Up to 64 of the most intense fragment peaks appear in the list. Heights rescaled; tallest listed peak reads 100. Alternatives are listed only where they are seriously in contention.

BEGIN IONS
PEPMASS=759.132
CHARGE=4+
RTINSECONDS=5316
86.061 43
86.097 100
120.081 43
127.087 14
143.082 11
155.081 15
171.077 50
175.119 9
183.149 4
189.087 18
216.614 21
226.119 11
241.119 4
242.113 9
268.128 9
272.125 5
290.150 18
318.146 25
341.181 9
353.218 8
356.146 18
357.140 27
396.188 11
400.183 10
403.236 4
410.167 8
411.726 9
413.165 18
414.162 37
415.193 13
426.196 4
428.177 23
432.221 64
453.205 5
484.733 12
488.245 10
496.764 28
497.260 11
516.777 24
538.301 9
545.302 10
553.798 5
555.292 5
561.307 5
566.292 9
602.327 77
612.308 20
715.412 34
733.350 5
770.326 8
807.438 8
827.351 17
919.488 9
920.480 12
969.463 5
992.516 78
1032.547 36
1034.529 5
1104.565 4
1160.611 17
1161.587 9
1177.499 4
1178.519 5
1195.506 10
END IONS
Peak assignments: y1 +R at 175.119, y4 +P(ox)GS at 432.221, y4^2+ at 216.614, y5 +L at 545.302, y6 +G at 602.327, y7 +L at 715.412, y9 +GF at 919.488, y10 +P(ox) at 1032.547, y10^2+ at 516.777, y12 +GA at 1160.611, b2 +GP at 155.081, b3 +S at 242.113, b5 +GE at 428.177, b9 at 770.326, b10 +G at 827.351, b14 at 1195.506, y4-NH3 at 415.193, b5-H2O at 410.167, b14-H2O at 1177.499, a2 at 127.087, a5 at 400.183, int(P(ox)G-CO) at 143.082, int(P(ox)G) at 171.077, int(PQ) at 226.119, int(GPP(ox)) at 268.128, int(P(ox)GT) at 272.125, int(P(ox)GF) at 318.146, int(GLP(ox)G) at 341.181, int(GEP(ox)G) at 357.140, int(P(ox)GPQ) at 396.188, int(P(ox)GPQGL) at 566.292, L/I immonium at 86.097, F immonium at 120.081
ID: GPSGEP(ox)GTAGPP(ox)GTP(ox)GPQGLLGAP(ox)GFLGLP(ox)GSR
P(correct): 0.35
Close rivals: -
Neutral mass: 3032.499 Da

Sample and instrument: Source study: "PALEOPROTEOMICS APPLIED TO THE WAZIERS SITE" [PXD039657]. Experimental condition: material: ancient bone (Pleistocene); extract: eFASP tryptic digest. Cleavage enzyme: trypsin. Measured on Q Exactive Plus.